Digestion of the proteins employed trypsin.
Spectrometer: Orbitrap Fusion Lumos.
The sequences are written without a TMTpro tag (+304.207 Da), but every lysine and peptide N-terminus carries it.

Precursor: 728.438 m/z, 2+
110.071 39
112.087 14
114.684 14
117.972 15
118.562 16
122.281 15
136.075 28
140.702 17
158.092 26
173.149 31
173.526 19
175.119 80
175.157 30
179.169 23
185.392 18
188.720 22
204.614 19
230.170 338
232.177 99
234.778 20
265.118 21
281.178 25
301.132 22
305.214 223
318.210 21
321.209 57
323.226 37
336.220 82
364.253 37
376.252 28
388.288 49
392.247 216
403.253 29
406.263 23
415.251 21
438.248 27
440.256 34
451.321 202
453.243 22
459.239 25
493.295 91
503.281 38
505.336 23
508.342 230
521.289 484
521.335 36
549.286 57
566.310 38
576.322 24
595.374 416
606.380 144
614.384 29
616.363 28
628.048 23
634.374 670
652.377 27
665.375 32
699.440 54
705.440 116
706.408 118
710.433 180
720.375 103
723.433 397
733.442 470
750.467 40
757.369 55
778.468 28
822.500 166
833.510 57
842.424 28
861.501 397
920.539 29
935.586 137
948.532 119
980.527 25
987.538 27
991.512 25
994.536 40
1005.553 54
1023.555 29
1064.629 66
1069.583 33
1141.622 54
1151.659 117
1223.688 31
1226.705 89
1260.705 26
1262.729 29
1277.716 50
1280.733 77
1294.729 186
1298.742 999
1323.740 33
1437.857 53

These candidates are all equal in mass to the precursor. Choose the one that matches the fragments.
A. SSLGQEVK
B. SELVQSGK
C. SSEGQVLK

B. b and y ions with a match: 4 for A, 14 for B and 4 for C.

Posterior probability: 99%
Peak identities: 451.321: y1, 508.342: y2, 595.374: y3, 723.433: y4, 822.500: y5, 935.586: y6, 1064.629: y7, 392.247: b1, 521.289: b2, 634.374: b3, 733.442: b4, 861.501: b5, 948.532: b6, 1005.553: b7, 706.408: y4-NH3, 503.281: b2-H2O, 616.363: b3-H2O, 987.538: b7-H2O, 364.253: a1, 493.295: a2, 606.380: a3, 833.510: a5, 920.539: a6, 305.214: intact tag